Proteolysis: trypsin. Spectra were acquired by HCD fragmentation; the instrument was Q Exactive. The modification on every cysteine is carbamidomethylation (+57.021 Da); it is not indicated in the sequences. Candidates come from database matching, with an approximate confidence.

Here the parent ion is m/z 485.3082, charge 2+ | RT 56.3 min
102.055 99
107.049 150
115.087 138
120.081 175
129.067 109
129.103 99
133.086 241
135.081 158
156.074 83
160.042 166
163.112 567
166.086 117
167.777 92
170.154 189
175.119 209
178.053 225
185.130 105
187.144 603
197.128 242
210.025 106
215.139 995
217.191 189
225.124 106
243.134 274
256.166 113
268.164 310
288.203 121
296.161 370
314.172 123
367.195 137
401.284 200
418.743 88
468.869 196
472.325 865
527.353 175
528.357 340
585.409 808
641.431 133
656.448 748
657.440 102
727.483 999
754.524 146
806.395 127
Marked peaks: y1 at 175.119 | y2 at 288.203 | y3 at 401.284 | y4 at 472.325 | y5 at 585.409 | y6 at 656.448 | y7 at 727.483 | b2 at 243.134 | b3 at 314.172 | b2-H2O at 225.124 | b3-H2O at 296.161 | b4-H2O at 367.195 | a1 at 102.055 | a2 at 215.139 | LA internal at 185.130 | LAA internal at 256.166
Potential peptides:
* ELAALALLR, probability 99%
Mods: none; Precursor mass error: -0.0 ppm; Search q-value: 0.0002; Order not fixed by the main ion series: E1-L2